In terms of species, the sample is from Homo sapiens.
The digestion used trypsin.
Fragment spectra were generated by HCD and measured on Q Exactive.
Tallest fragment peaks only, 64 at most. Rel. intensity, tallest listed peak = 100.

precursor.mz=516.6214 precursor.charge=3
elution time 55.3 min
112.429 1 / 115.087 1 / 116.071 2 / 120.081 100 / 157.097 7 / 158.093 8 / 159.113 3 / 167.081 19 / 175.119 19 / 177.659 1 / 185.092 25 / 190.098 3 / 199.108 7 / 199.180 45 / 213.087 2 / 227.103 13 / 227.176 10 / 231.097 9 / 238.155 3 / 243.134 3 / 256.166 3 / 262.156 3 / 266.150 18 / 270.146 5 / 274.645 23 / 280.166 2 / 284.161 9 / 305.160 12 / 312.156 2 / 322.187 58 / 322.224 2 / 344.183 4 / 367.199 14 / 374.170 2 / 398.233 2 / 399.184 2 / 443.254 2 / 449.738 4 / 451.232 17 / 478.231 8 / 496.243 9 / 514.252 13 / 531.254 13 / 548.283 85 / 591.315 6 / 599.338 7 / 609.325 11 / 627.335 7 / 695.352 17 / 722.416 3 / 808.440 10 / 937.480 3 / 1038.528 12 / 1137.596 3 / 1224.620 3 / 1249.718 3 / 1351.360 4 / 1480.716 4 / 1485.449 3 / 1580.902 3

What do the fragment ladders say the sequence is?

The precursor sits at m/z 516.6214 with charge 3+, so the neutral mass is 1546.842 Da.

y series | from C-terminus | start H2O + H+ (19.018):
y1 175.119: +156.101 = R
y2 322.187: +147.068 = F
y3 451.232: +129.045 = E
y4 548.283: +97.051 = P
y5 695.352: +147.069 = F
y6 808.440: +113.088 = L/I
y7 937.480: +129.040 = E
y8 1038.528: +101.048 = T
y9 1137.596: +99.068 = V
y10 1224.620: +87.024 = S
Remainder from the last y ion to MH+: 323.23 = a stretch of undetermined residues

Combined: <gap 323.23>SVTELFPEFR. These steps give only the mass of each gap. I and L are not distinguished.

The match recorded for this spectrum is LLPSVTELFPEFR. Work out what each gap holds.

LLP weighs 323.221, for the gap of 323.23.
Peptide mass: 1546.840 Da (calculated).

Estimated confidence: very high, 99%
Matched peaks: {"immonium F": 120.08, "y_4": 548.28, "y_2": 322.19, "a_2": 199.18, "int PS": 185.09, "y_4++": 274.65, "int PS-H2O": 167.08, "y_1": 175.12, "int PSV-H2O": 266.15, "y_5": 695.35, "y_3": 451.23, "int PE": 227.10, "y_4-NH3": 531.25, "int PSVTE": 514.25, "y_2-NH3": 305.16, "y_8": 1038.53, "b_2": 227.18, "y_6": 808.44, "int TE": 231.10, "int PSV": 284.16, "y_1-NH3": 158.09, "int PSVTEL": 627.34, "int PE-CO": 199.11, "int PS-CO": 157.10, "int TEL": 344.18, "y_9": 1137.60, "y_10": 1224.62, "y_7": 937.48, "int EL": 243.13, "b_7-H2O": 722.42, "int FPE": 374.17, "int VTEL": 443.25, "int TE-H2O": 213.09}